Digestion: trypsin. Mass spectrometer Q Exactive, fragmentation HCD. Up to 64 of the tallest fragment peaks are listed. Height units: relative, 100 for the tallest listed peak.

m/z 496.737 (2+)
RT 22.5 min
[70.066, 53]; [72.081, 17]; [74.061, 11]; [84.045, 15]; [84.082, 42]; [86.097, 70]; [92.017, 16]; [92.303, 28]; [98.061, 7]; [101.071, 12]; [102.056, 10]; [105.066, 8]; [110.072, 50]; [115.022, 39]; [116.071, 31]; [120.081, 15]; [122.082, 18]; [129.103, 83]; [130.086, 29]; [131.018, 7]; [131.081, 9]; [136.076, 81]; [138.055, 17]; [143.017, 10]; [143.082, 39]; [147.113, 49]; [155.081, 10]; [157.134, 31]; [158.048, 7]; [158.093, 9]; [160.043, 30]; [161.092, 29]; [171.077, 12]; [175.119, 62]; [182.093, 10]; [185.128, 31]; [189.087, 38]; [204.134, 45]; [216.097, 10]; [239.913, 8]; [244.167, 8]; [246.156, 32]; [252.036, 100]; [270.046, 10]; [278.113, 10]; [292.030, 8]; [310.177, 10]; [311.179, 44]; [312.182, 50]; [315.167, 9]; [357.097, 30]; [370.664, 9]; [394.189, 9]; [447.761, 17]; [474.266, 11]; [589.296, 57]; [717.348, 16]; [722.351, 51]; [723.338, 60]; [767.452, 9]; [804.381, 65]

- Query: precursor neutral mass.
  The value is 991.459 Da, the product of (m/z − 1.00728) and 2.

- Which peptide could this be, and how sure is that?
  STSQDVEAR
How sure: 99%
Alternatives: none found

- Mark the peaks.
  175.119: y1
246.156: y2
474.266: y4
589.296: y5
717.348: y6
804.381: y7
189.087: b2
158.093: y1-NH3
394.189: y7-NH3++
171.077: b2-H2O
161.092: a2
72.081: imm(V)
74.061: imm(T)
84.045: imm(E-H2O)
101.071: imm(Q)
102.056: imm(E)

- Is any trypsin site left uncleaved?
  Zero missed sites.

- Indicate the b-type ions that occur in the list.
  b2.

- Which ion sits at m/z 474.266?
  The ion observed at m/z 474.266 is y4. It represents the last 4 residues (VEAR), charge 1+.

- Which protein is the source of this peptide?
  WD repeat-containing protein 75 (Wdr75, Q3U821), residues 136 to 144.